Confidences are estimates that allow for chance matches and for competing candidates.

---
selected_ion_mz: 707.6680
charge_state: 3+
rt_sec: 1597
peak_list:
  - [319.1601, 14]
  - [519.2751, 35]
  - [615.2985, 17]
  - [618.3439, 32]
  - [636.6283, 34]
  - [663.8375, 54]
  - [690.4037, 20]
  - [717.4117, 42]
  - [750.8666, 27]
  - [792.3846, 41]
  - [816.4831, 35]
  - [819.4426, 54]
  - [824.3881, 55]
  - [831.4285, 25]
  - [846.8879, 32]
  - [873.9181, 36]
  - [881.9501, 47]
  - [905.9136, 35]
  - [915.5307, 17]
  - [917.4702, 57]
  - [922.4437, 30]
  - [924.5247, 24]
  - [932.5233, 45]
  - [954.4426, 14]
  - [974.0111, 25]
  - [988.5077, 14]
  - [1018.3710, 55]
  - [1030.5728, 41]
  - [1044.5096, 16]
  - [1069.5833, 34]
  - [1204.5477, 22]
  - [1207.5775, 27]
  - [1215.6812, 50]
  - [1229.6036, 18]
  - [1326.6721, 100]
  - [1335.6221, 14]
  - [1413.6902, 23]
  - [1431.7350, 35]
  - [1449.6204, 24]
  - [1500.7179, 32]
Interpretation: LESVPEMQYDAEKEVEPK
Probability: 0.60
Could also be: other (0.40)
Neutral mass: 2119.982 Da
Peak labels: 1044.5096 = y9 | 1207.5775 = y10 | 1335.6221 = y11 | 846.8879 = y14²⁺

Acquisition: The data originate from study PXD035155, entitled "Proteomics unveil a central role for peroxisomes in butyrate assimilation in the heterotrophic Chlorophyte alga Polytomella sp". Taxonomy: Polytomella sp. SAG 198.80. The digesting enzyme was trypsin. The spectra were recorded on Q Exactive HF.